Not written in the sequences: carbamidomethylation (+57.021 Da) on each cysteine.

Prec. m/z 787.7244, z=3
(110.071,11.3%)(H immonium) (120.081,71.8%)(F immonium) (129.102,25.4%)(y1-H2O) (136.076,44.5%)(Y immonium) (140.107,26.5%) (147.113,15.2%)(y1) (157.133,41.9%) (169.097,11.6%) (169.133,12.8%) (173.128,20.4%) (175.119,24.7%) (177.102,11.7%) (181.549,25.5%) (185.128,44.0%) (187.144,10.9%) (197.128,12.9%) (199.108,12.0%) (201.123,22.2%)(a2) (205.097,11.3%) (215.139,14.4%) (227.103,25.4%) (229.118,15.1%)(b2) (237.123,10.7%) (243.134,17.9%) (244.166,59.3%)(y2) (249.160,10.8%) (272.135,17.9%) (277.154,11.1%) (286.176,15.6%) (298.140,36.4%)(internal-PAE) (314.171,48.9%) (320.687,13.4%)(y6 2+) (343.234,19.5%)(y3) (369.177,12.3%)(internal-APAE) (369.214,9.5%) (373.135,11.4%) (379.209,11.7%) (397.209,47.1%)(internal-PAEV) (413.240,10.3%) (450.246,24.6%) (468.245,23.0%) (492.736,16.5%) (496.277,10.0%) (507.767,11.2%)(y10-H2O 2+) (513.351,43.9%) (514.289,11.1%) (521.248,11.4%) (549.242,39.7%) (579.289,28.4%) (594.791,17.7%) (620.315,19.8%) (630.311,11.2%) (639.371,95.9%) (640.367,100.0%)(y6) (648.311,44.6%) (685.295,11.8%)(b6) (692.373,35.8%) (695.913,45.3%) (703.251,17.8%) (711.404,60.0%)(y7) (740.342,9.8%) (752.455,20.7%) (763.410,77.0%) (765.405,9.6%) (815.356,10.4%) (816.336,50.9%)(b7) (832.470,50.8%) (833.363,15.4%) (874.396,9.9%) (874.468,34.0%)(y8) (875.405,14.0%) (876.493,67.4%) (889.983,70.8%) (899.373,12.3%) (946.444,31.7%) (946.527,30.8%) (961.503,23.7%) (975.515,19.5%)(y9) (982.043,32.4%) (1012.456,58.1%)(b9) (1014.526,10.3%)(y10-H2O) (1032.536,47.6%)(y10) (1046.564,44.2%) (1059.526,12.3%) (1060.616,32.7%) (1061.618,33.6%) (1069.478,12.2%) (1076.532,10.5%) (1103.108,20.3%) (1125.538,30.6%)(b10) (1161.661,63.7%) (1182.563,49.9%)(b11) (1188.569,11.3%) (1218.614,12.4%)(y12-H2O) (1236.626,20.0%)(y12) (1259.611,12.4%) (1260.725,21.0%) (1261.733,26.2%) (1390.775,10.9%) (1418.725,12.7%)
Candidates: {"LN[+0.9840]DGHFMPVLGFGTYAPAEVPK": "98%"}
Calculated monoisotopic mass: 2360.1511 Da | Precursor mass error: +0.1 ppm | Intensity explained: 34% | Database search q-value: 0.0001 | Observed mass: 2360.151 Da

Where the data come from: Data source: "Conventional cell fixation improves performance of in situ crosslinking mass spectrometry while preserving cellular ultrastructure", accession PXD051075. Organisms in this study: Escherichia coli and Homo sapiens. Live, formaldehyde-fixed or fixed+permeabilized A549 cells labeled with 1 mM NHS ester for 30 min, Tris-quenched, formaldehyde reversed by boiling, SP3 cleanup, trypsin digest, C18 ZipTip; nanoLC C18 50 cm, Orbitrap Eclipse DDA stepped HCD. Conditions of this sample: strain: A549; material: cells; treatment: no fixation; dose: 1 mM labeling reagent; time: 30 min labeling; medium: Ham's F-12K with 10% FBS. Protein cleavage by trypsin. Spectra were acquired by HCD fragmentation; the instrument was Orbitrap Eclipse.